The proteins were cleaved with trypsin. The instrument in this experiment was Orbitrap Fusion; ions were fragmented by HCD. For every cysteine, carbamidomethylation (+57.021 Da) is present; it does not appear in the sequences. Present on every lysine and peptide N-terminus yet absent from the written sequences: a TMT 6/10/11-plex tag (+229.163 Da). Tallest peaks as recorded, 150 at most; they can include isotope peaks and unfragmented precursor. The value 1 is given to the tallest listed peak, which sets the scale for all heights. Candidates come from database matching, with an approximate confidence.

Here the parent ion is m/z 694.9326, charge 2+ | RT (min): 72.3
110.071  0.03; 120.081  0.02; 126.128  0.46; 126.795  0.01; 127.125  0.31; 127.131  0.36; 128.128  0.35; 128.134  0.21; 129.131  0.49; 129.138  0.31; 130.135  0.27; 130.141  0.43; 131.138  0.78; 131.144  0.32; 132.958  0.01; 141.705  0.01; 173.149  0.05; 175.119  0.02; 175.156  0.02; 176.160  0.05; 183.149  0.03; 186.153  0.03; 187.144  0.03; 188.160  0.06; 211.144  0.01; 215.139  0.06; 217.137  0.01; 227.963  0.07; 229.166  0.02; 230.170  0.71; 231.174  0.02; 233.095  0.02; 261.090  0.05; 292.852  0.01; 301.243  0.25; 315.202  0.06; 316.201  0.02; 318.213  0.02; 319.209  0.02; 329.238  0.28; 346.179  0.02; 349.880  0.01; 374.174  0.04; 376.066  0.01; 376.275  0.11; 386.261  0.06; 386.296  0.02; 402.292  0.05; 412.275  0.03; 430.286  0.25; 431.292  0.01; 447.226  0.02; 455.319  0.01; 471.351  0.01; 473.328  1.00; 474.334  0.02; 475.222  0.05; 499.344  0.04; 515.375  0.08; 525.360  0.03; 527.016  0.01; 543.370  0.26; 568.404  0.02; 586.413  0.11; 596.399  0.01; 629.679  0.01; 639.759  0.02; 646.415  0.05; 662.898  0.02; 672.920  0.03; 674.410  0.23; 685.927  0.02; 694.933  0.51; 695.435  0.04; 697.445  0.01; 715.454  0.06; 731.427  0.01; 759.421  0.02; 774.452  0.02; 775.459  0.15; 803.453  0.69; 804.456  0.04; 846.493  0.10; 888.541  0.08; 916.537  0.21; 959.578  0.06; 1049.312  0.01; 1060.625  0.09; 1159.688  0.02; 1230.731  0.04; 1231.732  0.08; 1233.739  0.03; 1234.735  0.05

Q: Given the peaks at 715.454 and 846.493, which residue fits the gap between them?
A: The two peaks differ by 131.039; this matches methionine (M), residue mass 131.040.

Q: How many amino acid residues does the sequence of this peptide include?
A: Its length is 8 residues.

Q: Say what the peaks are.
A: 376.275 [y1]; 473.328 [y2]; 586.413 [y3]; 715.454 [y4]; 846.493 [y5]; 959.578 [y6]; 1060.625 [y7]; 329.238 [b1]; 430.286 [b2]; 543.370 [b3]; 674.410 [b4]; 803.453 [b5]; 916.537 [b6]; 455.319 [y2-H2O]; 568.404 [y3-H2O]; 697.445 [y4-H2O]; 412.275 [b2-H2O]; 525.360 [b3-H2O]; 301.243 [a1]; 402.292 [a2]; 515.375 [a3]; 646.415 [a4]; 775.459 [a5]; 888.541 [a6]; 685.927 [prec-H2O(2+)]; 694.933 [prec(2+)]; 183.149 [IP-CO internal]; 187.144 [TL-CO internal]; 211.144 [IP internal]; 215.139 [TL internal]; 233.095 [ME-CO internal]; 261.090 [ME internal]; 346.179 [TLM internal]; 374.174 [LME internal]; 475.222 [TLME internal]; 230.170 [cleaved tag]; 126.128 [reporter]; 127.125 [reporter]; 127.131 [reporter]; 128.128 [reporter]; 128.134 [reporter]; 129.131 [reporter]; 129.138 [reporter]; 130.135 [reporter]; 130.141 [reporter]; 131.138 [reporter]; 131.144 [reporter]; 231.174 [cleaved tag+i]; 431.292 [b2+i]; 474.334 [y2+i]; 695.435 [prec(2+)+i]; 804.456 [b5+i]

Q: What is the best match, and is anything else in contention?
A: VTLMEIPK
Confidence: 0.99

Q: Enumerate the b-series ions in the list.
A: b1, b2, b3, b4, b5 and b6.

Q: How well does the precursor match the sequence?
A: The m/z should be 694.9330 in theory, so the error is -0.6 ppm.

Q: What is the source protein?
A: Eukaryotic translation initiation factor 3 subunit B (eIF3b, Q0E940), residues 365 to 372.

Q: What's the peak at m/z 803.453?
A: m/z 803.453 is b5: the first 5 residues (VTLME), charge 1+.